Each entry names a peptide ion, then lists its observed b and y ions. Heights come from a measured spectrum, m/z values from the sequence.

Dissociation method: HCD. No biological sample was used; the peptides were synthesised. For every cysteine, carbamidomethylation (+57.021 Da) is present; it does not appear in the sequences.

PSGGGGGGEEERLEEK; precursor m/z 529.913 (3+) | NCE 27
147.113 (rel. 101) y(1)
185.092 (rel. 182) b(2)
276.155 (rel. 113) y(2)
299.135 (rel. 32) b(4)
402.217 (rel. 33) y(6)++
466.738 (rel. 32) y(7)++
531.259 (rel. 32) y(8)++
645.302 (rel. 61) y(12)++
656.792 (rel. 157) b(14)++
673.813 (rel. 94) y(13)++
702.323 (rel. 740) y(14)++
721.313 (rel. 79) b(15)++
745.840 (rel. 999) y(15)++

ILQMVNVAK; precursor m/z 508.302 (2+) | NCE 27
147.113 (rel. 232) y(1)
227.175 (rel. 456) b(2)
355.234 (rel. 84) b(3)
395.218 (rel. 82) y(7)++
431.261 (rel. 174) y(4)
451.760 (rel. 63) y(8)++
530.330 (rel. 57) y(5)
661.370 (rel. 392) y(6)
789.429 (rel. 999) y(7)
902.513 (rel. 197) y(8)

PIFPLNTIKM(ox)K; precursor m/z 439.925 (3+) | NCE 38
147.113 (rel. 495) y(1)
211.144 (rel. 999) b(2)
294.148 (rel. 424) y(2)
422.243 (rel. 381) y(3)
455.265 (rel. 346) b(4)
480.781 (rel. 191) y(8)++
535.327 (rel. 119) y(4)
636.375 (rel. 108) y(5)
750.418 (rel. 335) y(6)
960.555 (rel. 105) y(8)

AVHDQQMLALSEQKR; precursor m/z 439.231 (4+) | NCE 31
171.113 (rel. 28) b(2)
175.119 (rel. 139) y(1)
212.103 (rel. 24) b(4)++
216.140 (rel. 18) y(3)++
254.149 (rel. 17) y(6)+++
276.132 (rel. 160) b(5)++
280.661 (rel. 17) y(4)++
303.214 (rel. 57) y(2)
308.172 (rel. 120) b(3)
315.522 (rel. 8) y(8)+++
324.177 (rel. 320) y(5)++
340.162 (rel. 76) b(6)++
380.719 (rel. 493) y(6)++
405.682 (rel. 14) b(7)++
416.238 (rel. 864) y(7)++
423.199 (rel. 141) b(4)
431.272 (rel. 145) y(3)
462.224 (rel. 14) b(8)++
472.780 (rel. 589) y(8)++
528.603 (rel. 17) y(13)+++
538.300 (rel. 143) y(9)++
551.257 (rel. 244) b(5)
560.315 (rel. 193) y(4)
602.329 (rel. 25) y(10)++
647.347 (rel. 999) y(5)
679.316 (rel. 399) b(6)
760.431 (rel. 343) y(6)
810.356 (rel. 109) b(7)
831.468 (rel. 278) y(7)
923.440 (rel. 9) b(8)
944.552 (rel. 30) y(8)

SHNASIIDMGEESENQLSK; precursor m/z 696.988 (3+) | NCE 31
147.113 (rel. 304) y(1)
225.098 (rel. 290) b(2)
234.145 (rel. 600) y(2)
339.141 (rel. 155) b(3)
347.229 (rel. 265) y(3)
362.193 (rel. 97) b(7)++
410.178 (rel. 282) b(4)
419.706 (rel. 162) b(8)++
475.287 (rel. 130) y(4)
497.210 (rel. 345) b(5)
513.737 (rel. 79) b(10)++
589.330 (rel. 344) y(5)
610.294 (rel. 714) b(6)
626.280 (rel. 35) y(11)++
718.373 (rel. 323) y(6)
723.378 (rel. 363) b(7)
805.405 (rel. 891) y(7)
838.405 (rel. 999) b(8)
934.448 (rel. 649) y(8)
969.446 (rel. 166) b(9)
1026.467 (rel. 207) b(10)
1063.490 (rel. 179) y(9)
1120.512 (rel. 573) y(10)
1155.510 (rel. 97) b(11)
1251.552 (rel. 96) y(11)
1366.579 (rel. 102) y(12)

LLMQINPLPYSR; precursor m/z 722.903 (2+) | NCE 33
175.119 (rel. 69) y(1)
227.175 (rel. 507) b(2)
262.151 (rel. 39) y(2)
358.216 (rel. 88) b(3)
366.706 (rel. 24) y(6)++
423.727 (rel. 7) y(7)++
425.214 (rel. 30) y(3)
486.274 (rel. 198) b(4)
522.267 (rel. 574) y(4)
544.298 (rel. 6) y(9)++
599.359 (rel. 55) b(5)
609.819 (rel. 14) y(10)++
635.351 (rel. 60) y(5)
666.361 (rel. 5) y(11)++
713.401 (rel. 26) b(6)
732.404 (rel. 999) y(6)
810.454 (rel. 14) b(7)
846.447 (rel. 894) y(7)
923.538 (rel. 6) b(8)
959.531 (rel. 519) y(8)
1087.589 (rel. 226) y(9)
1218.630 (rel. 213) y(10)
1331.714 (rel. 12) y(11)

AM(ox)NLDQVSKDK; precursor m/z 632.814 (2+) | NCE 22
147.113 (rel. 410) y(1)
219.080 (rel. 707) b(2)
262.140 (rel. 411) y(2)
333.123 (rel. 356) b(3)
390.235 (rel. 167) y(3)
446.207 (rel. 421) b(4)
477.267 (rel. 578) y(4)
523.777 (rel. 388) y(9)++
561.234 (rel. 903) b(5)
576.335 (rel. 265) y(5)
597.295 (rel. 394) y(10)++
689.292 (rel. 113) b(6)
704.394 (rel. 999) y(6)
788.361 (rel. 281) b(7)
819.421 (rel. 982) y(7)
875.393 (rel. 110) b(8)
932.505 (rel. 287) y(8)
1003.488 (rel. 128) b(9)
1046.548 (rel. 996) y(9)
1118.515 (rel. 411) b(10)

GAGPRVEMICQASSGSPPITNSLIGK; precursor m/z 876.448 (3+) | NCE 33
129.066 (rel. 22) b(2)
147.113 (rel. 66) y(1)
186.087 (rel. 15) b(3)
204.134 (rel. 294) y(2)
283.140 (rel. 17) b(4)
317.218 (rel. 115) y(3)
399.700 (rel. 73) b(8)++
430.302 (rel. 48) y(4)
439.241 (rel. 27) b(5)
456.242 (rel. 120) b(9)++
471.785 (rel. 138) y(9)++
517.334 (rel. 74) y(5)
520.311 (rel. 797) y(10)++
536.257 (rel. 84) b(10)++
538.310 (rel. 24) b(6)
600.287 (rel. 102) b(11)++
631.377 (rel. 67) y(6)
635.805 (rel. 198) b(12)++
667.352 (rel. 160) b(7)
679.321 (rel. 42) b(13)++
732.425 (rel. 271) y(7)
798.393 (rel. 427) b(8)
845.509 (rel. 60) y(8)
911.477 (rel. 820) b(9)
942.562 (rel. 340) y(9)
1039.615 (rel. 999) y(10)
1071.507 (rel. 281) b(10)
1126.647 (rel. 103) y(11)
1183.668 (rel. 192) y(12)
1199.566 (rel. 131) b(11)
1357.732 (rel. 132) y(14)
1428.769 (rel. 48) y(15)
1501.689 (rel. 24) b(15)
1588.721 (rel. 145) b(16)

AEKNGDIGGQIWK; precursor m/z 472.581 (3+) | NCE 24
147.113 (rel. 172) y(1)
201.087 (rel. 73) b(2)
287.671 (rel. 24) y(4)++
308.140 (rel. 174) b(6)++
316.182 (rel. 25) y(5)++
329.182 (rel. 8) b(3)
333.192 (rel. 189) y(2)
344.692 (rel. 71) y(6)++
364.682 (rel. 25) b(7)++
393.193 (rel. 8) b(8)++
401.235 (rel. 70) y(7)++
443.225 (rel. 17) b(4)
446.276 (rel. 110) y(3)
485.733 (rel. 11) b(10)++
500.246 (rel. 12) b(5)
542.275 (rel. 38) b(11)++
574.335 (rel. 52) y(4)
608.328 (rel. 243) y(11)++
615.273 (rel. 740) b(6)
631.356 (rel. 223) y(5)
672.849 (rel. 87) y(12)++
688.378 (rel. 999) y(6)
728.357 (rel. 63) b(7)
785.379 (rel. 15) b(8)
801.462 (rel. 75) y(7)
970.459 (rel. 23) b(10)
973.510 (rel. 7) y(9)
1083.543 (rel. 12) b(11)
1087.553 (rel. 13) y(10)

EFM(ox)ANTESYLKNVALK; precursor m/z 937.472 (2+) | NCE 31
147.113 (rel. 303) y(1)
260.197 (rel. 624) y(2)
277.118 (rel. 229) b(2)
331.234 (rel. 999) y(3)
424.154 (rel. 359) b(3)
430.302 (rel. 241) y(4)
544.345 (rel. 882) y(5)
672.440 (rel. 651) y(6)
785.524 (rel. 339) y(7)
1035.620 (rel. 851) y(9)
1164.662 (rel. 273) y(10)
1265.710 (rel. 278) y(11)

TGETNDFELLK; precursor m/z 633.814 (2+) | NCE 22
147.113 (rel. 405) y(1)
159.076 (rel. 465) b(2)
260.197 (rel. 278) y(2)
288.119 (rel. 642) b(3)
373.281 (rel. 209) y(3)
389.167 (rel. 222) b(4)
439.735 (rel. 21) y(7)++
490.258 (rel. 93) y(8)++
502.324 (rel. 169) y(4)
503.210 (rel. 63) b(5)
554.780 (rel. 288) y(9)++
583.290 (rel. 128) y(10)++
618.237 (rel. 94) b(6)
649.392 (rel. 292) y(5)
764.419 (rel. 258) y(6)
878.462 (rel. 542) y(7)
894.348 (rel. 55) b(8)
979.509 (rel. 999) y(8)
1007.432 (rel. 92) b(9)
1108.552 (rel. 232) y(9)
1120.516 (rel. 122) b(10)
1165.573 (rel. 147) y(10)